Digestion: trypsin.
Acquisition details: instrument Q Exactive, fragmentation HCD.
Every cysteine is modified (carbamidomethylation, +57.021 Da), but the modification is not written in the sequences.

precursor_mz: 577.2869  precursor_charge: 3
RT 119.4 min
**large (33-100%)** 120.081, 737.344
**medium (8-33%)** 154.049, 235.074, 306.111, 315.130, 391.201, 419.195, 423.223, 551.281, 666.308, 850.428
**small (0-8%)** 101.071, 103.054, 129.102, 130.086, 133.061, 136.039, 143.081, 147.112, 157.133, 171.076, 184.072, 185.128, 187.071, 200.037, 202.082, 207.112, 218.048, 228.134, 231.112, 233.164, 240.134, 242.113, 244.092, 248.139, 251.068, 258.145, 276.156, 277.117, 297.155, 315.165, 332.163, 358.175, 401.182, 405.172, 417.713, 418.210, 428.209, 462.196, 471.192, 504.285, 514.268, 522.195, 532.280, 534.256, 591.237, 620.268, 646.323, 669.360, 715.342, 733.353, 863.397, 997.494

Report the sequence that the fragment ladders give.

Converting the precursor at m/z 577.2869 (3+) to neutral mass gives 1728.839 Da.

y-ion series, C-terminus onward, starting at 19.018 (water plus a proton):
y1 147.112: +128.094 = K
y2 276.156: +129.044 = E
y3 423.223: +147.067 = F
y4 551.281: +128.058 = Q
y5 666.308: +115.027 = D
y6 737.344: +71.036 = A
y7 850.428: +113.084 = L/I
y8 997.494: +147.066 = F
MH+ exceeds the last y ion by 732.35, corresponding to an unresolved gap

From the N-terminus, the b series, with one proton (1.007) as its origin:
b2 235.074: +234.067 = a gap (could be M(+15.99) + S, in either order)
b3 306.111: +71.037 = A
b4 419.195: +113.084 = L/I
b5 532.280: +113.085 = L/I
b6 646.323: +114.043 = N
b7 733.353: +87.030 = S

That gives <234.067>ALLNSFLADQFEK; these steps do not settle the rest. L = Leu or Ile.

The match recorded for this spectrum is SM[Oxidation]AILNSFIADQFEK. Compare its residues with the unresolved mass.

- SM[Oxidation]: calculated 234.067, observed 234.067
Whole peptide: calculated 1728.839 Da, measured 1728.839.

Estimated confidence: high, 99%
Assigned peaks:
101.07  imm. Q
120.08  imm. F
129.10  y1-H2O
130.09  y1-NH3
147.11  y1
157.13  int. AI-CO
171.08  b2-CH4SO
184.07  int. NS-H2O
185.13  int. AI
187.07  int. AD
202.08  int. NS
228.13  int. LN
235.07  b2
242.11  b3-CH4SO
244.09  int. DQ
258.15  y2-H2O
276.16  y2
277.12  int. FE
297.16  int. LNS-H2O
306.11  b3
315.13  int. ADQ
315.17  int. LNS
332.16  int. M[Oxidation]AI
391.20  a4
401.18  b4-H2O
419.20  b4
423.22  y3
462.20  int. ADQF
504.29  a5
514.27  b5-H2O
532.28  b5
534.26  y4-NH3
551.28  y4
646.32  b6
666.31  y5
715.34  b7-H2O
733.35  b7
737.34  y6
850.43  y7
863.40  b8-NH3
997.49  y8